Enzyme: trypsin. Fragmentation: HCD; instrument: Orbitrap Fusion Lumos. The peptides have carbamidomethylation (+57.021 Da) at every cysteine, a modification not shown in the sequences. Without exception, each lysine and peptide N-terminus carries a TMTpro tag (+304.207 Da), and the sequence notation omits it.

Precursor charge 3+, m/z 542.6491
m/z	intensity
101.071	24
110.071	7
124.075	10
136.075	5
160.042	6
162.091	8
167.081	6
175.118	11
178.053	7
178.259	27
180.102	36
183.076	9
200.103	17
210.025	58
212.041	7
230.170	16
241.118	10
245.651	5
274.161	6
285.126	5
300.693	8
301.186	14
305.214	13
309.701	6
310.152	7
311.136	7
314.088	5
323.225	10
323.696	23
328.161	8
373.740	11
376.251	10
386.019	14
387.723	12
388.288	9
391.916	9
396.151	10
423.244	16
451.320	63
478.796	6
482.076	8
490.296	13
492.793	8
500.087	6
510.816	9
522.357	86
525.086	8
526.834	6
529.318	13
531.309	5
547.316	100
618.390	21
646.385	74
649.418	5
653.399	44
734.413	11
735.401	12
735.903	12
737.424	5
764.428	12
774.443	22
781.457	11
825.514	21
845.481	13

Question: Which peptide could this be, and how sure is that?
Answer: ANGVQAQMAK
Conf.: confident, 99%
Not ruled out: none close

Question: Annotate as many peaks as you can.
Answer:
y1	451.320
y2	522.357
y3	653.399
y4	781.457
b1	376.251
b2	490.296
b3	547.316
b4	646.385
b5	774.443
b6	845.481
y4-NH3	764.428
a4	618.390
QA internal	200.103
QAQ internal	328.161
Q immonium	101.071
cleaved tag	305.214

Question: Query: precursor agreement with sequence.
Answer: Compared with the calculated m/z (542.6478), the error amounts to +2.4 ppm.

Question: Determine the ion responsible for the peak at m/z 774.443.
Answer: Ion: b5. m/z: 774.443. Corresponds to the first 5 residues (ANGVQ), charge 1+.

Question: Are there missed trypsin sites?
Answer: No missed cleavages.

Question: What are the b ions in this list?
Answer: b1, b2, b3, b4, b5 and b6.